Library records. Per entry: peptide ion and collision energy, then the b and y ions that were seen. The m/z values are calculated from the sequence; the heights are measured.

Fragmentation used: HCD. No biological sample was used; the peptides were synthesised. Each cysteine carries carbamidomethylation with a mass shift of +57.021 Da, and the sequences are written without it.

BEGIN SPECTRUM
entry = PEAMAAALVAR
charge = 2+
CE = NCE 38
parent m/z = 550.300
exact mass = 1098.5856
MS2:
175.119; 24 "y_1"
227.103; 92 "b_2"
246.156; 5 "y_2"
298.140; 82 "b_3"
345.224; 6 "y_3"
429.180; 7 "b_4"
458.309; 10 "y_4"
500.217; 4 "b_5"
529.346; 21 "y_5"
571.254; 2 "b_6"
600.383; 47 "y_6"
642.292; 2 "b_7"
671.420; 69 "y_7"
802.460; 47 "y_8"
873.497; 100 "y_9"
1002.540; 52 "y_10"
END SPECTRUM

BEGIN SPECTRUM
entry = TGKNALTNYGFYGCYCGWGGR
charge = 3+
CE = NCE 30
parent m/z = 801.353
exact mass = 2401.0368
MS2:
159.076; 4 "b_2"
175.119; 21 "y_1"
232.140; 10 "y_2"
287.171; 5 "b_3"
289.162; 39 "y_3"
401.214; 6 "b_4"
472.251; 9 "b_5"
475.241; 14 "y_4"
508.197; 12 "y_8^2"
532.263; 51 "y_5"
585.336; 20 "b_6"
618.240; 7 "y_10^2"
686.383; 14 "b_7"
692.293; 59 "y_6"
800.426; 14 "b_8"
855.357; 53 "y_7"
963.489; 7 "b_9"
1015.387; 23 "y_8"
1020.511; 18 "b_10"
1072.409; 100 "y_9"
1167.579; 17 "b_11"
1235.472; 50 "y_10"
1382.541; 11 "y_11"
END SPECTRUM

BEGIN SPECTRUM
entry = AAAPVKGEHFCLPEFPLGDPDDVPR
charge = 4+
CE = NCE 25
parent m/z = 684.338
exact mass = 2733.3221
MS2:
143.081; 2 "b_2"
175.119; 1 "y_1"
214.119; 2 "b_3"
272.172; 5 "y_2"
311.171; 1 "b_4"
349.677; 53 "y_6^2"
371.240; 5 "y_3"
407.190; 7 "y_7^2"
410.240; 1 "b_5"
435.701; 1 "y_8^2"
460.236; 1 "b_13^3"
486.267; 6 "y_4"
503.250; 2 "b_14^3"
540.770; 39 "y_10^2"
552.273; 3 "b_15^3"
584.624; 2 "b_16^3"
584.782; 1 "b_11^2"
601.294; 6 "y_5"
614.304; 4 "y_11^2"
641.324; 13 "b_12^2"
641.326; 13 "b_18^3"
689.850; 1 "b_13^2"
698.347; 50 "y_6"
754.372; 51 "b_14^2"
813.374; 9 "y_7"
827.906; 100 "b_15^2"
870.395; 37 "y_8"
876.432; 1 "b_16^2"
932.974; 4 "b_17^2"
961.485; 3 "b_18^2"
983.479; 8 "y_9"
1018.999; 10 "b_19^2"
1080.532; 4 "y_10"
1168.557; 1 "b_11"
1281.641; 5 "b_12"
END SPECTRUM

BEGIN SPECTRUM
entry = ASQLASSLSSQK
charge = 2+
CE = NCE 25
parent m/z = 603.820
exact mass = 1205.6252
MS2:
147.113; 9 "y_1"
159.076; 9 "b_2"
275.171; 4 "y_2"
287.135; 41 "b_3"
362.203; 11 "y_3"
400.219; 34 "b_4"
449.235; 20 "y_4"
471.256; 22 "b_5"
524.785; 22 "y_10^2"
558.288; 6 "b_6"
562.320; 12 "y_5"
568.301; 10 "y_11^2"
645.320; 4 "b_7"
649.352; 23 "y_6"
736.384; 73 "y_7"
807.421; 100 "y_8"
920.505; 44 "y_9"
1048.563; 5 "y_10"
END SPECTRUM

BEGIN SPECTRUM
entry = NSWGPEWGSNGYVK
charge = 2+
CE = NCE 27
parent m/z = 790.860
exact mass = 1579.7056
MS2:
147.113; 8 "y_1"
202.082; 16 "b_2"
246.181; 7 "y_2"
388.162; 31 "b_3"
409.245; 2 "y_3"
445.183; 11 "b_4"
466.266; 4 "y_4"
568.772; 35 "y_10^2"
580.309; 5 "y_5"
597.283; 15 "y_11^2"
667.341; 6 "y_6"
671.278; 3 "b_6"
690.323; 38 "y_12^2"
724.362; 51 "y_7"
733.839; 4 "y_13^2"
857.358; 3 "b_7"
910.442; 30 "y_8"
1039.484; 5 "y_9"
1136.537; 60 "y_10"
1193.559; 100 "y_11"
1379.638; 10 "y_12"
END SPECTRUM

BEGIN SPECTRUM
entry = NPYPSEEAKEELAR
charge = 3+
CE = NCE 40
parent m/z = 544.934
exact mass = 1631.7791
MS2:
175.119; 63 "y_1"
212.103; 20 "b_2"
246.156; 13 "y_2"
359.240; 27 "y_3"
373.214; 13 "y_6^2"
375.166; 17 "b_3"
408.732; 15 "y_7^2"
473.254; 8 "y_8^2"
488.283; 41 "y_4"
537.775; 14 "y_9^2"
581.291; 59 "y_10^2"
617.325; 93 "y_5"
629.817; 100 "y_11^2"
711.349; 7 "y_12^2"
745.420; 42 "y_6"
816.457; 43 "y_7"
945.500; 28 "y_8"
1074.543; 18 "y_9"
1161.575; 31 "y_10"
1258.627; 7 "y_11"
END SPECTRUM

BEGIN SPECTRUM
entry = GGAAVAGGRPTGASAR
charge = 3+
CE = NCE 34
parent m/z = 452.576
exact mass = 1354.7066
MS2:
115.050; 2 "b_2"
175.119; 7 "y_1"
186.087; 22 "b_3"
246.156; 1 "y_2"
257.124; 17 "b_4"
330.177; 4 "y_7^2"
333.188; 1 "y_3"
356.193; 3 "b_5"
404.225; 1 "y_4"
408.228; 1 "y_8^2"
427.230; 1 "b_6"
436.738; 3 "y_9^2"
461.247; 3 "y_5"
465.249; 35 "y_10^2"
500.768; 100 "y_11^2"
550.302; 44 "y_12^2"
562.294; 2 "y_6"
585.821; 16 "y_13^2"
621.339; 2 "y_14^2"
659.347; 18 "y_7"
END SPECTRUM